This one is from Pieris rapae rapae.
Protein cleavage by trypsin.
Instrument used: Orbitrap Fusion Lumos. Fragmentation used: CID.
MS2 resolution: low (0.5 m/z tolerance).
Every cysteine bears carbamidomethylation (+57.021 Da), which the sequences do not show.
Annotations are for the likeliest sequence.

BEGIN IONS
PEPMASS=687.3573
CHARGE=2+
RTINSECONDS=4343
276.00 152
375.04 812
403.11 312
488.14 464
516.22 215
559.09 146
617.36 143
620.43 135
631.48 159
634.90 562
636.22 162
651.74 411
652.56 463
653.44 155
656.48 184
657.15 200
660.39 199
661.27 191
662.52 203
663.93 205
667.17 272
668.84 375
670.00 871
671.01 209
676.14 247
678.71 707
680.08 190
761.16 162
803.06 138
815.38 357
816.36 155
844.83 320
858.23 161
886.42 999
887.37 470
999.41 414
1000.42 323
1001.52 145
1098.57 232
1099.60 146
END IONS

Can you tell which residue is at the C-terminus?
Lysine (K)

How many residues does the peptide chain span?
13 residues long.

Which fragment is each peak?
b2: 276.00
b3: 375.04
y4: 403.11
b4: 488.14
y5: 516.22
b5: 559.09
prec-H2O²⁺: 678.71
y8: 815.38
y8+i: 816.36
b8: 858.23
y9: 886.42
y9+i: 887.37
y10: 999.41
y10+i: 1000.42
y11: 1098.57
y11+i: 1099.60

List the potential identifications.
CDVIAEGIINAAK, probability 99%

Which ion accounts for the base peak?
It is y9 at m/z 886.42: the last 9 residues (AEGIINAAK), charge 1+.

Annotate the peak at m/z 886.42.
m/z 886.42 is assigned as y9, that is, the last 9 residues (AEGIINAAK), charge 1+.

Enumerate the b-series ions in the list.
b2, b3, b4, b5 and b8.

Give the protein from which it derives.
Succinate--CoA ligase [ADP-forming] subunit beta, mitochondrial (PIBRA_LOCUS7409, A0A9P0TE86, Pieris brassicae), residues 371 to 383 (shared; other genes: 1).